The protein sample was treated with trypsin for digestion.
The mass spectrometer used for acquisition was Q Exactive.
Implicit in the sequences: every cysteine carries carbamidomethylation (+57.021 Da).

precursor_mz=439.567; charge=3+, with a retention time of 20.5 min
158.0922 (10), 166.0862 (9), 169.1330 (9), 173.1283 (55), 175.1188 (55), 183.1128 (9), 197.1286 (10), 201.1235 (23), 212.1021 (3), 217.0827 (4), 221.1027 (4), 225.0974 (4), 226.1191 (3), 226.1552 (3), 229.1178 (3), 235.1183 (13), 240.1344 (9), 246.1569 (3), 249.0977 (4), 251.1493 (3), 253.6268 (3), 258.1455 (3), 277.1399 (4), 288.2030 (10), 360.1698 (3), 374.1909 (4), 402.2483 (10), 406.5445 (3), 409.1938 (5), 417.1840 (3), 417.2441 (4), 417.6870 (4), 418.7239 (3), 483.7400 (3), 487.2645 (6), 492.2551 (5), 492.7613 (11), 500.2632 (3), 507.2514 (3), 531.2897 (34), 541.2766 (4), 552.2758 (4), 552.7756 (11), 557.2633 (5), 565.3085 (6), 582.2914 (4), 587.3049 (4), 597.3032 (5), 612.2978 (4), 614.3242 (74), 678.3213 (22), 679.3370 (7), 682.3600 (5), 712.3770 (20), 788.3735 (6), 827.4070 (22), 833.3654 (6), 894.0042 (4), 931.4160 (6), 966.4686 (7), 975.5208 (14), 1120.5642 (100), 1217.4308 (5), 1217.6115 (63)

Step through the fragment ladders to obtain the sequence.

With m/z 439.567 and charge 3+, the precursor has a neutral mass of 1315.679 Da.

From a start of water plus a proton (19.018), the y ions read from the C-terminal end:
y1 175.1188: +156.1010 = R
y2 288.2030: +113.0842 = L/I
y3 402.2483: +114.0453 = N
y4 565.3085: +163.0602 = Y
y5 712.3770: +147.0685 = F
y6 827.4070: +115.0300 = D
y8 1120.5642: +293.1572 = perhaps H + R (order unknown)
y9 1217.6115: +97.0473 = P
From the last y ion to the intact peptide (MH+): 99.07 = V

From these steps alone: VP{293.1572}DFYNLR. Each L may be isoleucine.

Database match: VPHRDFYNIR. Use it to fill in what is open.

HR weighs 293.160, for the gap of 293.1572.
Its calculated mass is 1315.679 Da, and the precursor gives 1315.679.

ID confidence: 0.99
Labelled peaks: y1-NH3 (158.0922), a2 (169.1330), y1 (175.1188), b2 (197.1286), internal PH (235.1183), y2 (288.2030), y8+++ (374.1909), y3 (402.2483), y9+++ (406.5445), internal HRD (409.1938), y7-NH3++ (483.7400), y7++ (492.2551), y8-NH3++ (552.2758), y4 (565.3085), b5-H2O (587.3049), y5 (712.3770), y6 (827.4070), y8 (1120.5642), y9 (1217.6115)